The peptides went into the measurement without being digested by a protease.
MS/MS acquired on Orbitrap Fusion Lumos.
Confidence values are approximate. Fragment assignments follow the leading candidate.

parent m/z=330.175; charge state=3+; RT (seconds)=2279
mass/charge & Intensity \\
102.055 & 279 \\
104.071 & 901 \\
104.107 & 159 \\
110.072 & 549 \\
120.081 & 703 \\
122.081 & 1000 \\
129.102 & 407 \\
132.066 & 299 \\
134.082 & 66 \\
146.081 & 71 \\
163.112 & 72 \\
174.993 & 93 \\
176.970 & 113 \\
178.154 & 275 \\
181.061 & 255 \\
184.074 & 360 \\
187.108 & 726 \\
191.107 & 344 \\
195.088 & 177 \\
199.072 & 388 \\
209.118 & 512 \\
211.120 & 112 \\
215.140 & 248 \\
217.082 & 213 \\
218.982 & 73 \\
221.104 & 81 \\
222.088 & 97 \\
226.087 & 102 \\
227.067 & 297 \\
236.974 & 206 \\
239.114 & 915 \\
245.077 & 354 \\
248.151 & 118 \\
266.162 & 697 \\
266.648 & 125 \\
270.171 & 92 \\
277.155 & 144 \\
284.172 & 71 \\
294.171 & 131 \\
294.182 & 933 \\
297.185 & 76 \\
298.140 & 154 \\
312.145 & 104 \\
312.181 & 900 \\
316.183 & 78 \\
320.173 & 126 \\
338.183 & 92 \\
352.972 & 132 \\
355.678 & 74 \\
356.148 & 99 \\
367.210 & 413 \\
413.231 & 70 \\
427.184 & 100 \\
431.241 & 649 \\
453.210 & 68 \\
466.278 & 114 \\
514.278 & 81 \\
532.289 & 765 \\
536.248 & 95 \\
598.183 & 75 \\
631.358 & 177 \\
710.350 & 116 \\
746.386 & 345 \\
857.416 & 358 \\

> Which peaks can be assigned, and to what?
294.182 y2 +KF, 431.241 y3 +H, 532.289 y4 +T, 266.648 y4^2+, 631.358 y5 +V, 316.183 y5^2+, 746.386 y6 +D, 277.155 y2-NH3, 413.231 y3-H2O, 514.278 y4-H2O, 857.416 y7-H2O, 215.140 a2, 320.173 internal-VTH-H2O, 338.183 internal-VTH, 367.210 internal-THK, 453.210 internal-DVTH, 466.278 internal-VTHK, 102.055 imm E, 110.072 imm H, 120.081 imm F

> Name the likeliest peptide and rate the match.
* LEDVTHKF (0.99)

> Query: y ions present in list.
y2, y3, y4, y5 and y6.

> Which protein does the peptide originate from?
Inositol polyphosphate multikinase (IPMK, Q8NFU5), residues 130 to 137.

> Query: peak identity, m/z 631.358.
m/z 631.358 is labelled y5, which refers to the last 5 residues (VTHKF), charge 1+.